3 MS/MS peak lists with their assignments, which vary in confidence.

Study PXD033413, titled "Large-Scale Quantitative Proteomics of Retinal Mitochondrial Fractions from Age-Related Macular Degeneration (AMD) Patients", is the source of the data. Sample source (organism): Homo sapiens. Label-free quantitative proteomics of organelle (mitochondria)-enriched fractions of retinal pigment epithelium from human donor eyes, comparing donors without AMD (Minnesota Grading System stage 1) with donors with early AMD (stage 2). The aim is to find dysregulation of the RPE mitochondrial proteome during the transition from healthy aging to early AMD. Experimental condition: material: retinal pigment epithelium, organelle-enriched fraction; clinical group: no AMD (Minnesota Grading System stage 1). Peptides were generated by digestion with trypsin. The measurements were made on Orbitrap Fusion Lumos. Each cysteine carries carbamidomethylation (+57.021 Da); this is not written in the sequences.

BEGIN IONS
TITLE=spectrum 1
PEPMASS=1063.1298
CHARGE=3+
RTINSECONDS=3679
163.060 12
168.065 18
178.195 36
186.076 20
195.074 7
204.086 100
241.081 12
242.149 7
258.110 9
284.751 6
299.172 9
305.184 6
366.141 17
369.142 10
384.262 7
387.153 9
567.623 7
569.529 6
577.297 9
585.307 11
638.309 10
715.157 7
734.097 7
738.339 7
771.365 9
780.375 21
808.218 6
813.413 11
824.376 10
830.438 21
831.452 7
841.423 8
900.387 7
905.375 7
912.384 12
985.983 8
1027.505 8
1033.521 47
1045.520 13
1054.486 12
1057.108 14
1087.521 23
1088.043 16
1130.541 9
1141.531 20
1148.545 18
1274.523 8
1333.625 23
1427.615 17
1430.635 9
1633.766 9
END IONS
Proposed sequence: LQGLENWGQDPGVSAN[Glycan:HexNAc2Hex5]ASK [fairly confident, 90%]
Assignments:
ox HexNAc-2H2O 168.065
ox HexNAc-H2O 186.076
ox HexNAc 204.086
b2 242.149
b3 299.172
y3 305.184
ox HexHexNAc 366.141
y6 577.297
b6-NH3 638.309
y9-NH3 813.413
y9 830.438
b7 841.423
Y0^2 985.983
Y1^2 1087.521
y12 1130.541
b10 1141.531

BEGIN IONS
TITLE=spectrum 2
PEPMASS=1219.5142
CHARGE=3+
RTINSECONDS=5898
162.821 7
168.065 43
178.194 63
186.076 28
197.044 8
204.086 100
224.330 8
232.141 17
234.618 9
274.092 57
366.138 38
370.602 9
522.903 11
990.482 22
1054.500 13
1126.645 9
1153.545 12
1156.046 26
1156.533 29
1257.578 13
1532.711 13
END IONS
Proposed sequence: unassigned

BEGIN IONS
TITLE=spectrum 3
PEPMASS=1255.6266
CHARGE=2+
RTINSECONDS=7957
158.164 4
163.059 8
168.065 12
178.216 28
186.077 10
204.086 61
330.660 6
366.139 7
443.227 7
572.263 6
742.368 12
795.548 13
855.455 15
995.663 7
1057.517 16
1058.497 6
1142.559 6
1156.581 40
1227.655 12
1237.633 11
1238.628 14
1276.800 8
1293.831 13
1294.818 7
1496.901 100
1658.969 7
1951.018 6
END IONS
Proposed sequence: no reliable match